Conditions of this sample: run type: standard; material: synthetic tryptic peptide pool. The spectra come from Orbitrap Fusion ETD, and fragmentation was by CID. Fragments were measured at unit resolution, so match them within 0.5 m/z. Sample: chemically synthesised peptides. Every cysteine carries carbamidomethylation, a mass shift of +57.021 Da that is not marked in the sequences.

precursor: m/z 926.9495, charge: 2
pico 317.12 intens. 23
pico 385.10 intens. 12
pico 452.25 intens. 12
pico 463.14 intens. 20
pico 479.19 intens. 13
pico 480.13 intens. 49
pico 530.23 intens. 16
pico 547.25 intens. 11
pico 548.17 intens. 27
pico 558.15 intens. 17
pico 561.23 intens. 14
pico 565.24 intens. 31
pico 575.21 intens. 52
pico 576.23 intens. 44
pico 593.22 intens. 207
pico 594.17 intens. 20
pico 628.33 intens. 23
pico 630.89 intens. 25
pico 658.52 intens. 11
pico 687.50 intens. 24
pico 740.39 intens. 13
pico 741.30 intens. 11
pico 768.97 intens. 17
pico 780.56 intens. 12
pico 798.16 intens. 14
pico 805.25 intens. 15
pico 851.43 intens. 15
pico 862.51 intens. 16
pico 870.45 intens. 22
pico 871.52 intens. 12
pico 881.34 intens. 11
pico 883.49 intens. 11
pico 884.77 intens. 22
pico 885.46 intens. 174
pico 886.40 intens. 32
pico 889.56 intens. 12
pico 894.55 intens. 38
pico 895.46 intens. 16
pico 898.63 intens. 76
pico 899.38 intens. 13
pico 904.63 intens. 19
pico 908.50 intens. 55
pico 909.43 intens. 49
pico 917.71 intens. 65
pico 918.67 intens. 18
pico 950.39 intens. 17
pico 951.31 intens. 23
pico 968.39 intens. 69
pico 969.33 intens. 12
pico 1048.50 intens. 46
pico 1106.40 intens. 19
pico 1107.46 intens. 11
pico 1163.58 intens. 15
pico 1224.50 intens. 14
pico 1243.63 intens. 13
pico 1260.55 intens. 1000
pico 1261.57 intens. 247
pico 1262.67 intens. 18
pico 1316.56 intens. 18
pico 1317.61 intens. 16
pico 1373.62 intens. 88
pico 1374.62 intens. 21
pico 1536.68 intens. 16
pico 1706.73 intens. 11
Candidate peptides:
- NSDYLPDYPLNSDLVK [near certain, 99%]
Mods: none
Elemental formula: C83H125N19O29
Precursor mass error: -2.5 ppm
Matched intensity: 71%
Backbone bonds with an ion: 6 of 15
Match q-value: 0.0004
Measured neutral mass: 1851.884 Da
Specificity: one end was not made by the enzyme
Fragment annotation:
pico 317.12 intens. 23 <b3>
pico 385.10 intens. 12 <unknown>
pico 452.25 intens. 12 <unknown>
pico 463.14 intens. 20 <b4-NH3>
pico 479.19 intens. 13 <unknown>
pico 480.13 intens. 49 <b4>
pico 530.23 intens. 16 <unknown>
pico 547.25 intens. 11 <unknown>
pico 548.17 intens. 27 <unknown>
pico 558.15 intens. 17 <unknown>
pico 561.23 intens. 14 <unknown>
pico 565.24 intens. 31 <a5>
pico 575.21 intens. 52 <b5-H2O>
pico 576.23 intens. 44 <unknown>
pico 593.22 intens. 207 <b5>
pico 594.17 intens. 20 <b5 isotope>
pico 628.33 intens. 23 <unknown>
pico 630.89 intens. 25 <y11 2+>
pico 658.52 intens. 11 <unknown>
pico 687.50 intens. 24 <y12 2+>
pico 740.39 intens. 13 <unknown>
pico 741.30 intens. 11 <unknown>
pico 768.97 intens. 17 <unknown>
pico 780.56 intens. 12 <unknown>
pico 798.16 intens. 14 <unknown>
pico 805.25 intens. 15 <unknown>
pico 851.43 intens. 15 <unknown>
pico 862.51 intens. 16 <unknown>
pico 870.45 intens. 22 <unknown>
pico 871.52 intens. 12 <unknown>
pico 881.34 intens. 11 <unknown>
pico 883.49 intens. 11 <unknown>
pico 884.77 intens. 22 <unknown>
pico 885.46 intens. 174 <y8>
pico 886.40 intens. 32 <y8 isotope>
pico 889.56 intens. 12 <unknown>
pico 894.55 intens. 38 <unknown>
pico 895.46 intens. 16 <unknown>
pico 898.63 intens. 76 <unknown>
pico 899.38 intens. 13 <unknown>
pico 904.63 intens. 19 <unknown>
pico 908.50 intens. 55 <unknown>
pico 909.43 intens. 49 <unknown>
pico 917.71 intens. 65 <unknown>
pico 918.67 intens. 18 <unknown>
pico 950.39 intens. 17 <unknown>
pico 951.31 intens. 23 <b8-NH3>
pico 968.39 intens. 69 <b8>
pico 969.33 intens. 12 <b8 isotope>
pico 1048.50 intens. 46 <y9>
pico 1106.40 intens. 19 <unknown>
pico 1107.46 intens. 11 <unknown>
pico 1163.58 intens. 15 <unknown>
pico 1224.50 intens. 14 <unknown>
pico 1243.63 intens. 13 <unknown>
pico 1260.55 intens. 1000 <y11>
pico 1261.57 intens. 247 <y11 isotope>
pico 1262.67 intens. 18 <unknown>
pico 1316.56 intens. 18 <unknown>
pico 1317.61 intens. 16 <unknown>
pico 1373.62 intens. 88 <y12>
pico 1374.62 intens. 21 <y12 isotope>
pico 1536.68 intens. 16 <unknown>
pico 1706.73 intens. 11 <b15>